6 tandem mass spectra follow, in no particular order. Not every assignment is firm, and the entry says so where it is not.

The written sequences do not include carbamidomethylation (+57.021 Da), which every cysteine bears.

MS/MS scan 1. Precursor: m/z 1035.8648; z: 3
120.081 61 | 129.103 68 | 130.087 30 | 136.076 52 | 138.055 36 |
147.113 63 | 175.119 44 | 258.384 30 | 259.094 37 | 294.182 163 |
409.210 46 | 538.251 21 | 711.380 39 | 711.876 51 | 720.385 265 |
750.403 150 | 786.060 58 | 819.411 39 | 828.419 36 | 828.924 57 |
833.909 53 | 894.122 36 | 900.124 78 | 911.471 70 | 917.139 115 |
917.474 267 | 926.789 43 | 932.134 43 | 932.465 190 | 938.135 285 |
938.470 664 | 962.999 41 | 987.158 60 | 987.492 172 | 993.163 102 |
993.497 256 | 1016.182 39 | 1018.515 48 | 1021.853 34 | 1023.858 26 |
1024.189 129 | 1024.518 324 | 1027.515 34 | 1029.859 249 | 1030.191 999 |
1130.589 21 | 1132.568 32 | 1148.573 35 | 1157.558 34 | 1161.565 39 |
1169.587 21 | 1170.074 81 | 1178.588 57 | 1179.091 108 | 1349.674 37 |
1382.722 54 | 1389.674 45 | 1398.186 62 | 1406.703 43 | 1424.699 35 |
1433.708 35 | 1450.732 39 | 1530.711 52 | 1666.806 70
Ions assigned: 147.113 (y1), 294.182 (y2), 409.210 (y3), 538.251 (y4), 750.403 (y6), 993.497 (y8), 1450.732 (y12), 1666.806 (y14), 833.909 (y14++), 1132.568 (y19++), 917.139 (y24+++), 720.385 (b13++), 828.419 (b15++), 962.999 (b17++), 1178.588 (b21++), 1406.703 (b25++), 129.103 (y1-H2O), 130.087 (y1-NH3), 1433.708 (y12-NH3), 711.380 (b13-H2O++), 711.876 (b13-NH3++), 819.411 (b15-H2O++), 1169.587 (b21-H2O++), 1170.074 (b21-NH3++), 1398.186 (b25-NH3++), 1029.859 (precursor-H2O+++), 1030.191 (precursor-NH3+++), 120.081 (F immonium), 828.924 (b15++ iso1), 917.474 (y24+++ iso1), 1179.091 (b21++ iso1)
Peptide: QLDSIVGERGRLDSELRGMQDLVEDFK, 90%
Modified residues: none
Formula: C131H217N39O46S
Intensity explained: 55%
Backbone bonds with an ion: 11 of 26

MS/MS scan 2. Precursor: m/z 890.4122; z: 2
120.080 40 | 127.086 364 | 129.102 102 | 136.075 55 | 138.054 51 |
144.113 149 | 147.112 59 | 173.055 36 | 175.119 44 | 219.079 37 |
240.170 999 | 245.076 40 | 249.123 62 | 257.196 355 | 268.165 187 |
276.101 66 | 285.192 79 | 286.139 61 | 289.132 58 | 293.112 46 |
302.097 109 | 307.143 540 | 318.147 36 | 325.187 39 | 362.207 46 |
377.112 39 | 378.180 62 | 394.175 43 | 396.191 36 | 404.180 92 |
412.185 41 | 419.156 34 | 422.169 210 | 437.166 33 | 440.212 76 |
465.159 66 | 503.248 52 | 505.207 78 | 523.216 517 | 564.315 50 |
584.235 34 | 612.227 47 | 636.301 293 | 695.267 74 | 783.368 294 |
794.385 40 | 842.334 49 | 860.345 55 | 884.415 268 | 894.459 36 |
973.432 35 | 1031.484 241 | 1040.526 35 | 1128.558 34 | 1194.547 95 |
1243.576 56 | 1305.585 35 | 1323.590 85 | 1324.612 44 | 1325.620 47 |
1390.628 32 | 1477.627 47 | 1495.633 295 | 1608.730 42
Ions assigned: 147.112 (y1), 307.143 (y2), 422.169 (y3), 523.216 (y4), 636.301 (y5), 783.368 (y6), 884.415 (y7), 1031.484 (y8), 1194.547 (y9), 1323.590 (y10), 1495.633 (y12), 1608.730 (y13), 285.192 (b2), 129.102 (y1-H2O), 289.132 (y2-H2O), 505.207 (y4-H2O), 1305.585 (y10-H2O), 1477.627 (y12-H2O), 268.165 (b2-NH3), 325.187 (b3-NH3), 440.212 (b4-NH3), 144.113 (a1), 257.196 (a2), 173.055 (internal GD), 245.076 (internal DE), 249.123 (internal FT), 286.139 (internal IGD), 293.112 (internal EY), 302.097 (internal GDE), 362.207 (internal TFI), 377.112 (internal TDC), 378.180 (internal FTF-H2O), 394.175 (internal YFT-H2O), 396.191 (internal FTF), 412.185 (internal YFT), 465.159 (internal GDEY), 120.080 (F immonium), 136.075 (Y immonium)
Peptide: (+43.01)-KIGDEYFTFITDCK, 98%
Modified residues: carbamylation on the N-terminus
Formula: C80H118N18O26S
Intensity explained: 67%
Backbone bonds with an ion: 12 of 13

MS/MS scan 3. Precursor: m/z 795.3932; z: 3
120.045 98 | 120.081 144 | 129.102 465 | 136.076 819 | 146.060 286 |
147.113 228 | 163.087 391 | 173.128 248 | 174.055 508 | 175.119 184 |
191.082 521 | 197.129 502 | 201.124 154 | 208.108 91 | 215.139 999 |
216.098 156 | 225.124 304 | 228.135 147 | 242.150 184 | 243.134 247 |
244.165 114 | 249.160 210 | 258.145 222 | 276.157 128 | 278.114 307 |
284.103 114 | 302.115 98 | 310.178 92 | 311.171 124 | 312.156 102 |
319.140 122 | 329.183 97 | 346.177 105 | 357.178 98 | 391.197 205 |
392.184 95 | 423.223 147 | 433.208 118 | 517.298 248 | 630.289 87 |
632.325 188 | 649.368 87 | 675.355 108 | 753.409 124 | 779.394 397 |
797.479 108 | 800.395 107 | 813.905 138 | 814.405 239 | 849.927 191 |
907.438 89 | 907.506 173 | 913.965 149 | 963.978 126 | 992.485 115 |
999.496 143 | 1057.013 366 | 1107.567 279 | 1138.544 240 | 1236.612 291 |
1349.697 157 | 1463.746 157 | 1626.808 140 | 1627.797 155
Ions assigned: 147.113 (y1), 276.157 (y2), 517.298 (y4), 632.325 (y5), 779.394 (y6), 1107.567 (y9), 1236.612 (y10), 1349.697 (y11), 675.355 (y11++), 1463.746 (y12), 1626.808 (y13), 813.905 (y13++), 913.965 (y15++), 243.134 (b2), 129.102 (y1-H2O), 258.145 (y2-H2O), 225.124 (b2-H2O), 215.139 (a2), 173.128 (internal SI-CO), 201.124 (internal SI), 228.135 (internal NL), 242.150 (internal LQ), 278.114 (internal YN), 311.171 (internal AEK-H2O), 329.183 (internal AEK), 357.178 (internal NLE), 391.197 (internal IYN), 120.081 (F immonium), 136.076 (Y immonium), 814.405 (y13++ iso1)
Peptide: ELWQ(+0.98)SIYNLEAEKFDLQEK, 95%
Modified residues: deamidation on Q4
Formula: C109H162N24O36
Intensity explained: 55%
Backbone bonds with an ion: 12 of 18

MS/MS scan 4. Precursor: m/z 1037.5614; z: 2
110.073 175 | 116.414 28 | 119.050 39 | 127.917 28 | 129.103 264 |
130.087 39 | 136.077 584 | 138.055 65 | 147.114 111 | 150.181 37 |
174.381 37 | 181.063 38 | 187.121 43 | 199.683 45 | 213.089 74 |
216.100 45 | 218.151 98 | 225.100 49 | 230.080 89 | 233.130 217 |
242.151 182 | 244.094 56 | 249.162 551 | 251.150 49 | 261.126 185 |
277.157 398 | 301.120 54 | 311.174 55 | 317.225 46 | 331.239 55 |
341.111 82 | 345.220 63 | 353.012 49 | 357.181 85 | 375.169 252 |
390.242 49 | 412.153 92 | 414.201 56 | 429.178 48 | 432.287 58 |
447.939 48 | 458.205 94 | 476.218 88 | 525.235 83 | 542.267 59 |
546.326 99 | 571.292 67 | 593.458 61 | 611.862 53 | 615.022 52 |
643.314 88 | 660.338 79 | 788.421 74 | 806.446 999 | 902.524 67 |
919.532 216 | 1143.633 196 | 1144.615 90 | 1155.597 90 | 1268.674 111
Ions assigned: 147.114 (y1), 218.151 (y2), 331.239 (y3), 432.287 (y4), 546.326 (y5), 806.446 (y7), 919.532 (y8), 1143.633 (y10), 277.157 (b2), 390.242 (b3), 1155.597 (b10), 1268.674 (b11), 129.103 (y1-H2O), 130.087 (y1-NH3), 249.162 (a2), 216.100 (internal NT), 225.100 (internal SH), 230.080 (internal DN), 233.130 (internal PY-CO), 242.151 (internal LQ), 244.094 (internal QD), 251.150 (internal HI), 261.126 (internal PY), 301.120 (internal DNA), 357.181 (internal LQD), 375.169 (internal PYN), 414.201 (internal DNAI), 429.178 (internal QDNA), 476.218 (internal PYNT), 660.338 (internal PYNTLA), 110.073 (H immonium), 136.077 (Y immonium)
Peptide: LYLQDNAISHIPYNTLAK, 99%
Modified residues: none
Formula: C95H148N24O28
Intensity explained: 77%
Backbone bonds with an ion: 10 of 17

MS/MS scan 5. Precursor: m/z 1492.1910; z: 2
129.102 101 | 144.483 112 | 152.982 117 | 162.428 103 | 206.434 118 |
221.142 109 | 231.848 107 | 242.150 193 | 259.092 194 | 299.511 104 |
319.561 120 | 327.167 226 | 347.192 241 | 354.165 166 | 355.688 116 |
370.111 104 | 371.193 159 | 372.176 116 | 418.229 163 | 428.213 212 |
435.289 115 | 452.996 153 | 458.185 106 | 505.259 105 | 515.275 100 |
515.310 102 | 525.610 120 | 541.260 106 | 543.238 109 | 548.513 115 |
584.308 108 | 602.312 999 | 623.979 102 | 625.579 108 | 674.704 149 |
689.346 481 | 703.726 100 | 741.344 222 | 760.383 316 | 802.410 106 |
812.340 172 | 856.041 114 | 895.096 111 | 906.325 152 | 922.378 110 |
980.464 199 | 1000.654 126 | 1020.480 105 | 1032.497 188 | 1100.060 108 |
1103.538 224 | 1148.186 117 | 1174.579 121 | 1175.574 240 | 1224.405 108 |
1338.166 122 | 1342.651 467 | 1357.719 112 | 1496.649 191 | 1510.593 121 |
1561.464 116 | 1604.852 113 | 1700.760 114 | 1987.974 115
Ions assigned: 347.192 (y3), 418.229 (y4), 505.259 (y5), 602.312 (y6), 689.346 (y7), 760.383 (y8), 1032.497 (y12), 1103.538 (y13), 1174.579 (y14), 1342.651 (y16), 259.092 (b2), 372.176 (b3), 129.102 (y1-H2O), 584.308 (y6-H2O), 354.165 (b3-H2O), 812.340 (b8-H2O), 327.167 (internal SAPA), 371.193 (internal ELQ), 428.213 (internal LQAN(+0.98))
Peptide: EELQAN(+0.98)GSAPAADKEEPAAAGSGAASPSAAEK, 70%; or EELQ(+0.98)ANGSAPAADKEEPAAAGSGAASPSAAEK, 15%

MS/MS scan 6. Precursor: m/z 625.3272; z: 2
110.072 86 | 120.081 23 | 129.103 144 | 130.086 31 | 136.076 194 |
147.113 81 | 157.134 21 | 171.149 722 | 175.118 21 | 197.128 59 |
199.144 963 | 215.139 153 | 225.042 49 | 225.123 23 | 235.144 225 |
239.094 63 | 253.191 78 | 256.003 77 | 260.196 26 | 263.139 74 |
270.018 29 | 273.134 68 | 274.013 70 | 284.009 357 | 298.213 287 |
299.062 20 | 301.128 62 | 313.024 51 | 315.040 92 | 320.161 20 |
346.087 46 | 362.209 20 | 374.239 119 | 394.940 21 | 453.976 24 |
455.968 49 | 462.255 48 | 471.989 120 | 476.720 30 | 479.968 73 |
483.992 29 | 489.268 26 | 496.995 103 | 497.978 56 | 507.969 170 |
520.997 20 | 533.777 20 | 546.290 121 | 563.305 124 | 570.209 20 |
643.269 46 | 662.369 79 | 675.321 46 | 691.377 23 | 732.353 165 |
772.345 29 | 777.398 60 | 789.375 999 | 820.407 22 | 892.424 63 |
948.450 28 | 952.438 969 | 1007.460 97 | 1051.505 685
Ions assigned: 147.113 (y1), 260.196 (y2), 374.239 (y3), 489.268 (y4), 546.290 (y5), 732.353 (y7), 789.375 (y8), 952.438 (y9), 476.720 (y9++), 1051.505 (y10), 199.144 (b2), 298.213 (b3), 129.103 (y1-H2O), 130.086 (y1-NH3), 772.345 (y8-NH3), 171.149 (a2), 235.144 (internal VY-CO), 263.139 (internal VY), 320.161 (internal VYG), 362.209 (internal VVY), 136.076 (Y immonium)
Peptide: VVVYGGEGDNLK, 99%
Modified residues: none
Formula: C55H88N14O19
Intensity explained: 68%
Backbone bonds with an ion: 9 of 11

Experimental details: Material from Homo sapiens was analysed. Proteolytic enzyme: trypsin. MS2 fragmentation method: HCD.